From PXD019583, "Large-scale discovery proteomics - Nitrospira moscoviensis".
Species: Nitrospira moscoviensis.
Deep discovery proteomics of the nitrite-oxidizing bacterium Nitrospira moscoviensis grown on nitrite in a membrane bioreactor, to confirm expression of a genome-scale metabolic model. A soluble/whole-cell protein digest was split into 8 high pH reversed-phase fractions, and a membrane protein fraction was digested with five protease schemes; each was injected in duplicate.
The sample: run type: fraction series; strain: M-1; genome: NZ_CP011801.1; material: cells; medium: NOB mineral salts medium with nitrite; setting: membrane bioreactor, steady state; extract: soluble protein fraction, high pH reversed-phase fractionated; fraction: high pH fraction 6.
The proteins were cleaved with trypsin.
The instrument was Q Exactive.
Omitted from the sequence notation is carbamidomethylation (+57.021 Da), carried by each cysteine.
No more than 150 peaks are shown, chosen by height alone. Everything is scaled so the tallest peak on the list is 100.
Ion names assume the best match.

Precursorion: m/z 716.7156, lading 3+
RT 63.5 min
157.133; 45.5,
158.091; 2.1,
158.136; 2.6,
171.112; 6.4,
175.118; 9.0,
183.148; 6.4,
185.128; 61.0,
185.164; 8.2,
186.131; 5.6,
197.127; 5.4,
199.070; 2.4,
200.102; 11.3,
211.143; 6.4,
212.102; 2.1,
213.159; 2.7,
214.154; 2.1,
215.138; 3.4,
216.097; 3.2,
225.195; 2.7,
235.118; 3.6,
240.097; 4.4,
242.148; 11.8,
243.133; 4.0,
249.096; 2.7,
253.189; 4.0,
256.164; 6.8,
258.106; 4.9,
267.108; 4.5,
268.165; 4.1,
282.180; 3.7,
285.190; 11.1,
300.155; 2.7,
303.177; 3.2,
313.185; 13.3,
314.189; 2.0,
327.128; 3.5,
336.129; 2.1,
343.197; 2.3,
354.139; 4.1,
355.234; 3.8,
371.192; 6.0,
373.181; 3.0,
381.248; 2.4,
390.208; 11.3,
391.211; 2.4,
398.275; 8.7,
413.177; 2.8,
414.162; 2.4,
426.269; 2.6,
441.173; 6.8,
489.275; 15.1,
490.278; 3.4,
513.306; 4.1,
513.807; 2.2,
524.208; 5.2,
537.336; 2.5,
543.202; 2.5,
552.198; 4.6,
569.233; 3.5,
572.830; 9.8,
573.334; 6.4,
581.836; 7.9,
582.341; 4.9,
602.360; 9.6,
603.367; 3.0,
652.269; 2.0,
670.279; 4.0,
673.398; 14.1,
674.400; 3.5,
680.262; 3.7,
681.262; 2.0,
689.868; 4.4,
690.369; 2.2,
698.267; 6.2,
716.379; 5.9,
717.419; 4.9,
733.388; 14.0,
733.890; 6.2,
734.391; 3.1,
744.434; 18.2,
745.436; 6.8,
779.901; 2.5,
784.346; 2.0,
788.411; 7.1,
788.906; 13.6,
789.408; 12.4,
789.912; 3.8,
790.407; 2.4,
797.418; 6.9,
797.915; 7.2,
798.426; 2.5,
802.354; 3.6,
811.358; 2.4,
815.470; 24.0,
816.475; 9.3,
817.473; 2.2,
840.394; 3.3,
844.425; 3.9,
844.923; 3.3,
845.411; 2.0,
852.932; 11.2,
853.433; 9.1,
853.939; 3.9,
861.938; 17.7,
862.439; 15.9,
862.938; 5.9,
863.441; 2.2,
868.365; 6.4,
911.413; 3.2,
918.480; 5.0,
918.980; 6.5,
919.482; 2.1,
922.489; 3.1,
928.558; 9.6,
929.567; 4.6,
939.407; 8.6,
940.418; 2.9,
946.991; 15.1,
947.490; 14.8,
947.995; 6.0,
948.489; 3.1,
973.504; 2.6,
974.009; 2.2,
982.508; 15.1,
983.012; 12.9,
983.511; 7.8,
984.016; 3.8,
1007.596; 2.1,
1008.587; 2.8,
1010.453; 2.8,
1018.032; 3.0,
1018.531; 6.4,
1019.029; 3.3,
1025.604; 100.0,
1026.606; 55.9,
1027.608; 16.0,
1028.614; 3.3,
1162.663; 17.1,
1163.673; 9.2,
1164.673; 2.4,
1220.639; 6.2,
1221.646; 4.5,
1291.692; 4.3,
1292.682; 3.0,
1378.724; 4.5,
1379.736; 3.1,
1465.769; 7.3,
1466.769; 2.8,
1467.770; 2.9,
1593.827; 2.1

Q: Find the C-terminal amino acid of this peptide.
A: Arginine, written R.

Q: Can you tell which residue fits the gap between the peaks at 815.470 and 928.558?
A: A difference of 113.088 is observed; it matches leucine or isoleucine (L/I), residue mass 113.084.

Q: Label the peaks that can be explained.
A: 175.118 -> y1+ +R; 303.177 -> y3+ +GA; 390.208 -> y4+ +S; 489.275 -> y5+ +V; 602.360 -> y6+ +I; 673.398 -> y7+ +A; 744.434 -> y8+ +A; 815.470 -> y9+ +A; 928.558 -> y10+ +L; 1025.604 -> y11+ +P; 513.306 -> y11++; 1162.663 -> y12+ +H; 581.836 -> y12++; 689.868 -> y14++ +SE; 1465.769 -> y15+ +S; 733.388 -> y15++; 1593.827 -> y16+ +Q; 797.418 -> y16++; 861.938 -> y17++ +E; 918.480 -> y18++ +L; 946.991 -> y19++ +G; 982.508 -> y20++ +A; 1018.032 -> y21++ +A; 185.128 -> b2+ +LA; 256.164 -> b3+ +A; 313.185 -> b4+ +G; 426.269 -> b5+ +L; 158.091 -> y1-NH3+; 373.181 -> y4-NH3+; 1007.596 -> y11-H2O+; 1008.587 -> y11-NH3+; 572.830 -> y12-H2O++; 788.411 -> y16-H2O++; 788.906 -> y16-NH3++; 852.932 -> y17-H2O++; 973.504 -> y20-H2O++; 157.133 -> a2+; 285.190 -> a4+; 398.275 -> a5+; 171.112 -> int GL; 183.148 -> int PL-CO; 185.164 -> int IV-CO; 200.102 -> int AAG; 211.143 -> int PL; 213.159 -> int IV; 215.138 -> int LE-CO; 216.097 -> int QS; 235.118 -> int HP; 240.097 -> int EQ-H2O; 242.148 -> int AGL; 243.133 -> int LE; 249.096 -> int EH-H2O; 258.106 -> int EQ; 267.108 -> int EH; 282.180 -> int PLA; 300.155 -> int GLE; 336.129 -> int SEH-H2O; 354.139 -> int SEH; 355.234 -> int AAIV; 371.192 -> int LEQ; 441.173 -> int SSEH; 537.336 -> int PLAAAI; 158.136 -> a2+ 13C; 186.131 -> b2+ 13C; 314.189 -> b4+ 13C; 391.211 -> y4+ 13C; 490.278 -> y5+ 13C; 513.807 -> y11++ 13C; 573.334 -> y12-H2O++ 13C; 582.341 -> y12++ 13C; 603.367 -> y6+ 13C; 674.400 -> y7+ 13C; 690.369 -> y14++ 13C; 733.890 -> y15++ 13C; 734.391 -> y15++ 13C2; 745.436 -> y8+ 13C; 789.408 -> y16-NH3++ 13C; 789.912 -> y16-NH3++ 13C2; 790.407 -> y16-NH3++ 13C3; 797.915 -> y16++ 13C; 816.475 -> y9+ 13C; 817.473 -> y9+ 13C2; 853.433 -> y17-H2O++ 13C; 853.939 -> y17-H2O++ 13C2; 862.439 -> y17++ 13C; 862.938 -> y17++ 13C2; 863.441 -> y17++ 13C3; 918.980 -> y18++ 13C; 919.482 -> y18++ 13C2; 929.567 -> y10+ 13C; 947.490 -> y19++ 13C; 947.995 -> y19++ 13C2; 948.489 -> y19++ 13C3; 974.009 -> y20-H2O++ 13C; 983.012 -> y20++ 13C; 983.511 -> y20++ 13C2; 984.016 -> y20++ 13C3; 1018.531 -> y21++ 13C; 1019.029 -> y21++ 13C2; 1026.606 -> y11+ 13C; 1027.608 -> y11+ 13C2; 1028.614 -> y11+ 13C3; 1163.673 -> y12+ 13C; 1164.673 -> y12+ 13C2; 1466.769 -> y15+ 13C; 1467.770 -> y15+ 13C2

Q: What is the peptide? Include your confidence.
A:
#1 LAAGLEQSSEHPLAAAIVSGAR, 99%